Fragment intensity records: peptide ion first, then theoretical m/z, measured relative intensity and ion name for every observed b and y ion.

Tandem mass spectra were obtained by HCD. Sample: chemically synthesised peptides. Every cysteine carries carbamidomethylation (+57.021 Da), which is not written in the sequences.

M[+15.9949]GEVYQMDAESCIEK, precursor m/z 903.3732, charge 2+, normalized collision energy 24
1373.571 1.000 "y11" / 1082.449 0.981 "y9"
334.107 0.839 "b3" / 433.175 0.797 "b4"
1210.508 0.783 "y10" / 951.409 0.688 "y8"
205.064 0.542 "b2" / 596.238 0.363 "b5"
636.302 0.351 "y5" / 836.382 0.326 "y7"
1472.640 0.299 "y12" / 724.297 0.263 "b6"
855.338 0.204 "b7" / 765.345 0.198 "y6"
147.113 0.116 "y1" / 276.155 0.108 "y2"
1170.444 0.093 "b10" / 549.270 0.062 "y4"
970.365 0.054 "b8" / 389.239 0.052 "y3"
687.289 0.052 "y11²⁺" / 801.345 0.051 "y13²⁺"
1041.402 0.051 "b9" / 1659.634 0.048 "b14"
1257.476 0.041 "b11"

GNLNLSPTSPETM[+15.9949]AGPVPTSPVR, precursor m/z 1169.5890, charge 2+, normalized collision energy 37
656.373 1.000 "y6" / 909.515 0.311 "y9"
172.072 0.275 "b2" / 980.552 0.250 "y10"
285.156 0.219 "b3" / 175.119 0.174 "y1"
852.494 0.168 "y8" / 371.240 0.147 "y3"
1454.731 0.146 "y14" / 458.272 0.137 "y4"
512.283 0.136 "b5" / 1739.863 0.133 "y17"
399.199 0.123 "b4" / 599.315 0.089 "b6"
727.869 0.059 "y14²⁺" / 1127.588 0.053 "y11"

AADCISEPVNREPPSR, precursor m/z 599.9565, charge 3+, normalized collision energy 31
634.323 1.000 "y11²⁺" / 690.865 0.448 "y12²⁺"
828.394 0.351 "y14²⁺" / 526.286 0.253 "y9²⁺"
770.880 0.246 "y13²⁺" / 143.081 0.120 "b2"
590.807 0.117 "y10²⁺" / 456.257 0.108 "y4"
258.108 0.079 "b3" / 418.139 0.049 "b4"
863.912 0.031 "y15²⁺" / 175.119 0.026 "y1"
812.375 0.024 "b15²⁺" / 531.223 0.008 "b5"
585.299 0.007 "y5" / 371.204 0.006 "y6²⁺"
428.225 0.005 "y7²⁺"

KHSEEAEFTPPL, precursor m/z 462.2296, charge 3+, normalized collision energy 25
530.241 1.000 "b9²⁺" / 326.207 0.561 "y3"
229.155 0.459 "y2" / 479.717 0.202 "b8²⁺"
578.767 0.198 "b10²⁺" / 811.358 0.057 "b7"
958.427 0.054 "b8" / 406.183 0.050 "b7²⁺"
627.293 0.046 "b11²⁺" / 132.102 0.045 "y1"
1059.474 0.032 "b9" / 341.661 0.017 "b6²⁺"
682.315 0.017 "b6" / 611.278 0.014 "b5"
266.161 0.010 "b2" / 482.236 0.007 "b4"
427.255 0.006 "y4" / 306.143 0.004 "b5²⁺"
353.193 0.003 "b3"